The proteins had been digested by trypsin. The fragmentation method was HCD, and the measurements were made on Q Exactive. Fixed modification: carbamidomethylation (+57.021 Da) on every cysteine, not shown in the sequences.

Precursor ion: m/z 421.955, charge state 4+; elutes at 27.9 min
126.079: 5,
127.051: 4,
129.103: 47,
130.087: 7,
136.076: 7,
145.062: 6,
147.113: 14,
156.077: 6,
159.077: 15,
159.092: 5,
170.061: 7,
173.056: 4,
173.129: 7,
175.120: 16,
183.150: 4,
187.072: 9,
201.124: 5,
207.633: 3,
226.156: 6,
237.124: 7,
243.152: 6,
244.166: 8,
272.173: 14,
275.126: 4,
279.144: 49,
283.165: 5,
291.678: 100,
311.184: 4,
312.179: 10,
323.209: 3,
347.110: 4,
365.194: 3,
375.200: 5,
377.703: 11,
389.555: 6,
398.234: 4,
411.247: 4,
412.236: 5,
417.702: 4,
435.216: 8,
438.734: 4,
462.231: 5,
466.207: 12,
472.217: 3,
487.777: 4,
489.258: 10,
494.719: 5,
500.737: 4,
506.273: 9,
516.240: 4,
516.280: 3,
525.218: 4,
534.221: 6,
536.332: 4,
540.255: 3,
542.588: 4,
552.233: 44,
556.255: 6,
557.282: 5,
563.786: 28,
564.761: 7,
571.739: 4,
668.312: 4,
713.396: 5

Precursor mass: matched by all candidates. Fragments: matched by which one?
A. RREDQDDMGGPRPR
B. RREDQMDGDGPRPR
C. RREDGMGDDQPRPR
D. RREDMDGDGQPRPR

Candidate B.

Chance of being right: 99%
Marked peaks:
145.062 int(DG-CO)
173.056 int(DG)
175.120 y1
272.173 y2
279.144 b4^2+
283.165 y5-NH3^2+
291.678 y5^2+
311.184 int(GPR)
377.703 y7^2+
411.247 y3-NH3
417.702 parent-NH3^4+
435.216 y8^2+
466.207 b7^2+
494.719 b8^2+
500.737 y9^2+
540.255 b4-NH3
552.233 b9^2+
556.255 y10-NH3^2+
557.282 b4
564.761 y10^2+
571.739 b10-H2O^2+
668.312 b5-NH3